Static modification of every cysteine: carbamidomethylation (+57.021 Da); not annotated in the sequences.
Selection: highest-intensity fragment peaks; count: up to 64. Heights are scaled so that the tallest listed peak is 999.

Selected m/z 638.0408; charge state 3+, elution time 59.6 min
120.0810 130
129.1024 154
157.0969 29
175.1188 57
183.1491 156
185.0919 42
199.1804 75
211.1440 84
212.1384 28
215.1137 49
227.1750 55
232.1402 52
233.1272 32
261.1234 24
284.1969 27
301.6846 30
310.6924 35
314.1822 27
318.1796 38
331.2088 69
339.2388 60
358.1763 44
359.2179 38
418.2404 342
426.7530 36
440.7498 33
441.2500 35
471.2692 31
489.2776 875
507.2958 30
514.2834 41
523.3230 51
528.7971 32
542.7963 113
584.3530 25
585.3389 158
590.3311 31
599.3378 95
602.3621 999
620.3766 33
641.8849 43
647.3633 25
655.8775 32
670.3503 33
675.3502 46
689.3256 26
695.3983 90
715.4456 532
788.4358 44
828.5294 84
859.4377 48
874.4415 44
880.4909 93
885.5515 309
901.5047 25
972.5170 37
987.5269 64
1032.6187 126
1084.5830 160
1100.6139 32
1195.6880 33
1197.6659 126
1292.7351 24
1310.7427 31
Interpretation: PIKPSPPYFGLLLASVGR
Chance of being right: 0.99
Could also be: none found
PTMs: none | Chemical formula: C92H146N22O22 | Monoisotopic mass: 1911.0982 Da | Intensity explained: 92%
Assigned peaks:
mz,ion
120.0810,imm. F
129.1024,internal VG-CO
157.0969,internal VG
175.1188,y1
183.1491,a2
185.0919,internal PS
199.1804,internal LL-CO
211.1440,b2
215.1137,y2-NH3
227.1750,internal LL
232.1402,y2
233.1272,internal PY-CO
261.1234,internal PY
284.1969,internal GLL
301.6846,y6^2+
310.6924,b6^2+
314.1822,y3-NH3
318.1796,internal FGL
331.2088,y3
339.2388,b3
358.1763,internal PPY
359.2179,b7^2+
418.2404,y4
440.7498,b8^2+
441.2500,b8^2+ isotope
471.2692,y5-H2O
489.2776,y5
514.2834,b9^2+
523.3230,b5
542.7963,b10^2+
584.3530,y6-H2O
585.3389,y6-NH3
590.3311,b11-H2O^2+
599.3378,b11^2+
602.3621,y6
620.3766,b6
647.3633,b12-NH3^2+
655.8775,b12^2+
675.3502,internal PPYFGL
689.3256,internal PSPPYF
695.3983,y13^2+
715.4456,y7
828.5294,y8
880.4909,b8
885.5515,y9
1032.6187,y10
1084.5830,b10
1195.6880,y11
1197.6659,b11
1292.7351,y12
1310.7427,b12

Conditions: Sample from Homo sapiens. The proteins underwent trypsin digestion. Tandem mass spectra were obtained by HCD.